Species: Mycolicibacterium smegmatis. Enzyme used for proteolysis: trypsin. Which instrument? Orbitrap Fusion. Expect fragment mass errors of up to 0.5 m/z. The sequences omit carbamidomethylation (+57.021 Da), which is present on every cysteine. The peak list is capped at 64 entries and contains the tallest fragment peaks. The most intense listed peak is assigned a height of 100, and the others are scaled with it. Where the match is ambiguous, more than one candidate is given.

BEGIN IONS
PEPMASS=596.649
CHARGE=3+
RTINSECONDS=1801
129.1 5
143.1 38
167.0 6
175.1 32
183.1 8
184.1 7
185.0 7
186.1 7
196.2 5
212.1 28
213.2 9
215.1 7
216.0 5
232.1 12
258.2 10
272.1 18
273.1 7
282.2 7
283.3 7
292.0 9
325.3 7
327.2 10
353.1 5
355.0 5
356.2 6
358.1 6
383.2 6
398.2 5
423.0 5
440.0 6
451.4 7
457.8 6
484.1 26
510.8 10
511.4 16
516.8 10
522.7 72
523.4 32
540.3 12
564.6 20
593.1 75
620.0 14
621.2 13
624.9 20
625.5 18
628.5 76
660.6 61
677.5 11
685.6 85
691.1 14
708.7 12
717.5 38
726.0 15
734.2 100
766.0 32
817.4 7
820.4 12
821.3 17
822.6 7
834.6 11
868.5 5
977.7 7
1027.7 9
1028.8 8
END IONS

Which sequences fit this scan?
1. AADPNAGM[+15.9949]PLAVVRPHR (prob. 99%)

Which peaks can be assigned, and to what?
143.1 is b2+, 175.1 is y1+, 258.2 is b3+, 327.2 is a4+, 355.0 is b4+, 522.7 is y9++, 540.3 is b6+, 624.9 is y11++, 660.6 is y12++, 717.5 is y13++, 766.0 is y14++, 817.4 is y7-NH3+, 834.6 is y7+

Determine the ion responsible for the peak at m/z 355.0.
m/z 355.0 is labelled b4+, which refers to the first 4 residues (AADP), charge 1+.

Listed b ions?
b2, b3, b4 and b6.